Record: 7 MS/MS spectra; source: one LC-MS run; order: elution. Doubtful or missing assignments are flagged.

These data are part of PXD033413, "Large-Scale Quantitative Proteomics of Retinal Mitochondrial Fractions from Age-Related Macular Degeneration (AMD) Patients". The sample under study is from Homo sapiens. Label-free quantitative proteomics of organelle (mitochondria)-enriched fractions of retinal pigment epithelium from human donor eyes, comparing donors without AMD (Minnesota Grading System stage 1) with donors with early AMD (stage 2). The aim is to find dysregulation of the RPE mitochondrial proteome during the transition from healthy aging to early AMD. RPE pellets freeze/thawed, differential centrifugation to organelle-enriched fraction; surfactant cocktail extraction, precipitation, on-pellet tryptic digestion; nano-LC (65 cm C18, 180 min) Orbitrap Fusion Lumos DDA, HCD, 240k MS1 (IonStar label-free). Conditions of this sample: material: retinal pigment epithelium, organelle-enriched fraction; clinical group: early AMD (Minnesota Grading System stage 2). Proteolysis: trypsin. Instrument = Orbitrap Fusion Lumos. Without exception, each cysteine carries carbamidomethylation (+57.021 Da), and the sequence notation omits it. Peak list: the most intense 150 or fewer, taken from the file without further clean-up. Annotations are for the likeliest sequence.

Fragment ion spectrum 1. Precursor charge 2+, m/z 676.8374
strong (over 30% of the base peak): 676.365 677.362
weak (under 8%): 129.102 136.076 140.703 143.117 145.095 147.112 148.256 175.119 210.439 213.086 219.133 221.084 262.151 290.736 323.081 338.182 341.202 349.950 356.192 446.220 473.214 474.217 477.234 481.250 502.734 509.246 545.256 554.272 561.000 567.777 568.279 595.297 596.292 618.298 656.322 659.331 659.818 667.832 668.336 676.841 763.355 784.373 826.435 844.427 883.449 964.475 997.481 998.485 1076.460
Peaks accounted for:
ion	m/z
a2	143.117
y2	219.133
y3-H2O	338.182
y3	356.192
a5	481.250
b5	509.246
b10 2+	567.777
b10 2+ M+1	568.279
b11 2+	618.298
b6	656.322
precursor-H2O 2+	667.832
precursor-NH3 2+	668.336
precursor 2+	676.841
b7	784.373
y7	844.427
b8	883.449
y8-NH3	964.475
b9	997.481
b9 M+1	998.485
Proposed peptide: GLSNHFQVNHTV (near certain)
Modifications: none
Monoisotopic mass: 1351.6633 Da
Mass error: -2.3 ppm
Backbone bonds with an ion: 7 of 11
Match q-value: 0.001
Source protein: Mitochondrial import receptor subunit TOM40 homolog (TOMM40, O96008)

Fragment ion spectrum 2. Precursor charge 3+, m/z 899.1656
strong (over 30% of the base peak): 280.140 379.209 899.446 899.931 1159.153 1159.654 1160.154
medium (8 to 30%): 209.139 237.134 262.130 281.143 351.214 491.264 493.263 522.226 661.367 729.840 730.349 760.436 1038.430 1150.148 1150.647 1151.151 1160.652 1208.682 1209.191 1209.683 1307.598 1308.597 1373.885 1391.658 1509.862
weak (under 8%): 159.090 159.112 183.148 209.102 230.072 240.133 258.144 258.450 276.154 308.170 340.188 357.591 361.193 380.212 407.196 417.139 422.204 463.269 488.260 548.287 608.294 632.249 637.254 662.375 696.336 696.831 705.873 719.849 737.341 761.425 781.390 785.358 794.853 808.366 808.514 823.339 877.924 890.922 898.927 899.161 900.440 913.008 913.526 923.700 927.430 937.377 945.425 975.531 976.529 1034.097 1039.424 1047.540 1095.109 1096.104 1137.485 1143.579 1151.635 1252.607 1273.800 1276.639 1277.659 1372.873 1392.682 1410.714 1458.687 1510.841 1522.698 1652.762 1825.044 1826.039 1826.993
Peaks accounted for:
ion	m/z
int(AH)	209.102
int(HV-CO)	209.139
int(HV)	237.134
b3-H2O	262.130
b3	280.140
b3 M+1	281.143
int(AHV)	308.170
a4	351.214
b4-H2O	361.193
b4	379.209
b4 M+1	380.212
y5	493.263
y6	608.294
y7	737.341
y8	808.366
y9-H2O	927.430
y9	945.425
y11	1143.579
y22-H2O 2+	1150.148
y22-NH3 2+	1150.647
y22-NH3 2+ M+1	1151.151
y22 2+	1159.153
y22 2+ M+1	1159.654
y22 2+ M+2	1160.154
y22 2+ M+3	1160.652
y23 2+	1208.682
y23 2+ M+1	1209.191
y23 2+ M+2	1209.683
Proposed peptide: AAHVPTLQVLRPGLVVVHAEDGTTSK (very likely)
Modifications: none
Monoisotopic mass: 2694.4817 Da
Mass error: -2.5 ppm
Backbone bonds with an ion: 8 of 25
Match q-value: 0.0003
Source protein: ATP synthase F(1) complex subunit delta, mitochondrial (ATP5F1D, P30049)

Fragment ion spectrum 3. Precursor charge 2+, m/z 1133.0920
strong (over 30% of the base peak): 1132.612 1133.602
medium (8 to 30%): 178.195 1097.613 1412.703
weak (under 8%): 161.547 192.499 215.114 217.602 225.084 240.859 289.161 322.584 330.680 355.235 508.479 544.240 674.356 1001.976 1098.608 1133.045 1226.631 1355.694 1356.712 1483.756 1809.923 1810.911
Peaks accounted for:
ion	m/z
y2-NH3	215.114
y3	289.161
b3	355.235
y8	674.356
y12	1097.613
y12 M+1	1098.608
y13	1226.631
y14	1355.694
y15	1412.703
y16	1483.756
y19	1809.923
y19 M+1	1810.911
Proposed peptide: LLQTPTQAGEEPLNVGSVAAGGR (very likely)
Modifications: none
Monoisotopic mass: 2264.1761 Da
Mass error: -2.9 ppm
Backbone bonds with an ion: 9 of 22
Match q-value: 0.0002
Source protein: Histidine--tRNA ligase, mitochondrial (HARS2, P49590)

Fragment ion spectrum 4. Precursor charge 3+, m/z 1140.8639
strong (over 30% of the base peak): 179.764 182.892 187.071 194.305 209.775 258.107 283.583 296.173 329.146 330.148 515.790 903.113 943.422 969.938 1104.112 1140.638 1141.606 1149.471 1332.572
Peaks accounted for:
ion	m/z
b2	187.071
b3	258.107
b4	329.146
y8	943.422
y16 2+	969.938
Proposed peptide: DAAALQAGNGEEEILPHCNLQVFTYTCDVGK (toss-up)

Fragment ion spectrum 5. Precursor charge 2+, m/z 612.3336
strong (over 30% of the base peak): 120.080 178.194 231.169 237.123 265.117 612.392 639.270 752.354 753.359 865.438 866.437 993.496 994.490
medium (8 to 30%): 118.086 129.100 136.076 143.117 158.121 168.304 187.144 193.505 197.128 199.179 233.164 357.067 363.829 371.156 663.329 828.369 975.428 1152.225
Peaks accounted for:
ion	m/z
y1	118.086
y2	231.169
b6	639.270
b7	752.354
b7 M+1	753.359
b8	865.438
b8 M+1	866.437
b9	993.496
Proposed peptide: DTLHGDIIQLV (near certain)
Modifications: none
Monoisotopic mass: 1222.6558 Da
Mass error: -2.5 ppm
Backbone bonds with an ion: 5 of 10
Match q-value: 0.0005
Source protein: Unconventional myosin-VIIa (MYO7A, Q13402)

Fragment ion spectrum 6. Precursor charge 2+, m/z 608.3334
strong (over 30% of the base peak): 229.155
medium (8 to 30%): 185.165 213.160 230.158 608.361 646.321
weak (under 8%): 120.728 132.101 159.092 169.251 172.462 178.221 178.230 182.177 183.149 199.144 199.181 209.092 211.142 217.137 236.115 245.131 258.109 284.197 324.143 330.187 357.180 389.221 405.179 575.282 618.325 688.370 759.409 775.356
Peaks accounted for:
ion	m/z
y1	132.101
a2	185.165
b2	213.160
y2	229.155
y2 M+1	230.158
int(ADA)	258.109
b3	284.197
int(VAFA)	389.221
int(AFAD)	405.179
b7	688.370
b8	759.409
Proposed peptide: IVAFADAAVEPI (near certain)
Modifications: none
Monoisotopic mass: 1214.6547 Da
Mass error: -2.0 ppm
Backbone bonds with an ion: 6 of 11
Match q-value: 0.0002
Source protein: Acetyl-CoA acetyltransferase, mitochondrial (ACAT1, P24752)

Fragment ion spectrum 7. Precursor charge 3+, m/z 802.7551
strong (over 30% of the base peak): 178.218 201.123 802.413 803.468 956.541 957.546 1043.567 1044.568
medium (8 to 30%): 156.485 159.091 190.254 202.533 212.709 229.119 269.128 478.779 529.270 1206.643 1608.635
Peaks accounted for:
ion	m/z
a2	201.123
b2	229.119
y9 2+	478.779
y9	956.541
y9 M+1	957.546
y10	1043.567
y10 M+1	1044.568
y11	1206.643
Proposed peptide: VEPGNFIAATSLYSPESIQAIAK (toss-up)